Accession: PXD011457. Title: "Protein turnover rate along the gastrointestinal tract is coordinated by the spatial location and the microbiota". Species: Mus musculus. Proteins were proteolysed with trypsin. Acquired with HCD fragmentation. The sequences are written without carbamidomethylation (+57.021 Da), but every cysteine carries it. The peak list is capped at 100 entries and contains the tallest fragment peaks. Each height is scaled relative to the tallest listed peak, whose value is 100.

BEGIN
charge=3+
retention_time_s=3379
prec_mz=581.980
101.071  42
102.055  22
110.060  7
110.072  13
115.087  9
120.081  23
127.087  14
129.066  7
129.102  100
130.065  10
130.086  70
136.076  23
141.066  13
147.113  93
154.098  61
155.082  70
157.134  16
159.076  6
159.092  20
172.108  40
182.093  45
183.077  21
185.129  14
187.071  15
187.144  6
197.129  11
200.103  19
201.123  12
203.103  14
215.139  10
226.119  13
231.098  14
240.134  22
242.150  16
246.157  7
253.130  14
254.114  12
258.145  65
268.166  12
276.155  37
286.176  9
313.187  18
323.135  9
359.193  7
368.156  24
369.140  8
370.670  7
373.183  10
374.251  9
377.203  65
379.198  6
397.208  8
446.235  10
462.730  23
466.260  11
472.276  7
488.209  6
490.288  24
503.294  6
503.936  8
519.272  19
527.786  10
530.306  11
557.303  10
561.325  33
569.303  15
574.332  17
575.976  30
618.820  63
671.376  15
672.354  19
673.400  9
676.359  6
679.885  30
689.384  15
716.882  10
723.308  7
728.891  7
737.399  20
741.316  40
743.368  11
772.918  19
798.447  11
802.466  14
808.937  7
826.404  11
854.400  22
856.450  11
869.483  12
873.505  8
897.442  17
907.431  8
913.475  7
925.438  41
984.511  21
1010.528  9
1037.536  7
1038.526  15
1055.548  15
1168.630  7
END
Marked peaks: [(147.113, "y1"), (276.155, "y2"), (377.203, "y3"), (490.288, "y4"), (561.325, "y5"), (689.384, "y6"), (802.466, "y7"), (873.505, "y8"), (679.885, "y12 2+"), (737.399, "y13 2+"), (772.918, "y14 2+"), (200.103, "b2"), (1055.548, "b10"), (129.102, "y1-H2O"), (130.086, "y1-NH3"), (258.145, "y2-H2O"), (359.193, "y3-H2O"), (472.276, "y4-H2O"), (671.376, "y6-H2O"), (672.354, "y6-NH3"), (728.891, "y13-NH3 2+"), (182.093, "b2-H2O"), (183.077, "b2-NH3"), (253.130, "b3-H2O"), (254.114, "b3-NH3"), (368.156, "b4-H2O"), (369.140, "b4-NH3"), (741.316, "b7-NH3"), (370.670, "b7-H2O 2+"), (854.400, "b8-NH3"), (925.438, "b9-NH3"), (462.730, "b9-H2O 2+"), (1037.536, "b10-H2O"), (1038.526, "b10-NH3"), (519.272, "b10-H2O 2+"), (618.820, "b12-H2O 2+"), (101.071, "a1"), (172.108, "a2"), (575.976, "precursor-H2O 3+"), (157.134, "internal LA-CO"), (159.076, "internal AD-CO"), (185.129, "internal LA"), (187.071, "internal AD"), (187.144, "internal LT-CO"), (197.129, "internal LT-H2O"), (203.103, "internal TE-CO"), (215.139, "internal LT"), (231.098, "internal TE"), (242.150, "internal LQ"), (268.166, "internal ALT-H2O"), (286.176, "internal ALT"), (313.187, "internal ALQ"), (373.183, "internal SER"), (488.209, "internal DSER"), (102.055, "imm. E")]
Best candidate: QAADSERLALQALTEK
Confidence: 0.99
Mods: none
Molecular formula: C73H126N22O27
Calculated mass: 1742.9163 Da
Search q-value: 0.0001
From protein: Cytoskeleton-associated protein 4 (Ckap4, Q8BMK4)
Protein positions: 320-335
Species: Mus musculus
Observed mass: 1742.918 Da